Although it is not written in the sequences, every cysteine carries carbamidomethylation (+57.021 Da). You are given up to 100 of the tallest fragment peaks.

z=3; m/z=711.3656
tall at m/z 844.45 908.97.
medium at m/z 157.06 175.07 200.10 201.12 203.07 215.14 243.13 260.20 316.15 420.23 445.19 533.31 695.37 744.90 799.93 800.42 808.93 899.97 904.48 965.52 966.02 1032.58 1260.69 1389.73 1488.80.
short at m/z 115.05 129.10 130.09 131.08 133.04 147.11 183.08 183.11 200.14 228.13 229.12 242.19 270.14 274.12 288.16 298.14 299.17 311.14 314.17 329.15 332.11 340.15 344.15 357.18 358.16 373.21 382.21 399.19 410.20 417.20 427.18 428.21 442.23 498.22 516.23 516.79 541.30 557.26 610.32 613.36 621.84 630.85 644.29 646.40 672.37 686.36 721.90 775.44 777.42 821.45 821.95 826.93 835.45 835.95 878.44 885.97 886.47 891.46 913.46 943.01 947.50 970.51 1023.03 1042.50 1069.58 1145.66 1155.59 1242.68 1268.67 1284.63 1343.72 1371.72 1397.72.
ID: SDLEAQVES(fo)LKEELLCLK
Assignment confidence: weak
Other possibilities: SDLEAQVES(fo)LKEELICLK (weak)
I/L variants: identical fragment masses.
Annotated peaks for the first candidate: [(129.10, "y(1)-H2O"), (130.09, "y(1)-NH3"), (133.04, "imm. C(cam)"), (147.11, "y(1)"), (175.07, "a(2)"), (200.10, "internal-AQ"), (200.14, "internal-QV-CO"), (201.12, "internal-DL-CO"), (203.07, "b(2)"), (215.14, "internal-LE-CO"), (228.13, "internal-QV"), (229.12, "internal-DL"), (242.19, "y(2)-H2O"), (243.13, "internal-LE"), (260.20, "y(2)"), (274.12, "internal-LC"), (288.16, "a(3)"), (298.14, "b(3)-H2O"), (299.17, "internal-AQV"), (311.14, "internal-EAQ-H2O"), (314.17, "internal-LEA"), (316.15, "b(3)"), (329.15, "internal-EAQ"), (340.15, "internal-DLE-H2O"), (344.15, "internal-VES(fo)"), (357.18, "internal-QVE"), (358.16, "internal-DLE"), (417.20, "a(4)"), (420.23, "y(3)"), (427.18, "b(4)-H2O"), (428.21, "internal-EAQV"), (442.23, "internal-LEAQ"), (445.19, "b(4)"), (498.22, "b(5)-H2O"), (516.23, "b(5)"), (516.79, "y(8)++"), (533.31, "y(4)"), (621.84, "y(10)-H2O++"), (630.85, "y(10)++"), (644.29, "b(6)"), (646.40, "y(5)"), (686.36, "y(11)-H2O++"), (695.37, "y(11)++"), (744.90, "y(12)++"), (775.44, "y(6)"), (799.93, "y(13)-H2O++"), (800.42, "y(13)-NH3++"), (808.93, "y(13)++"), (835.45, "y(14)-H2O++"), (835.95, "y(14)-NH3++"), (844.45, "y(14)++"), (886.47, "y(7)-H2O"), (899.97, "y(15)-H2O++"), (904.48, "y(7)"), (908.97, "y(15)++"), (965.52, "y(16)++"), (966.02, "y(16)++ M+1"), (1023.03, "y(17)++"), (1032.58, "y(8)"), (1145.66, "y(9)"), (1242.68, "y(10)-H2O"), (1260.69, "y(10)"), (1371.72, "y(11)-H2O"), (1389.73, "y(11)"), (1488.80, "y(12)")]

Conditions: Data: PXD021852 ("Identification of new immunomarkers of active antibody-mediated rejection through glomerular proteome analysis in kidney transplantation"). The origin of the sample is Homo sapiens. Conditions of this sample: material: laser-microdissected glomeruli from FFPE kidney allograft biopsy. Digestion was done with trypsin. Note that the instrument was Orbitrap Fusion Lumos.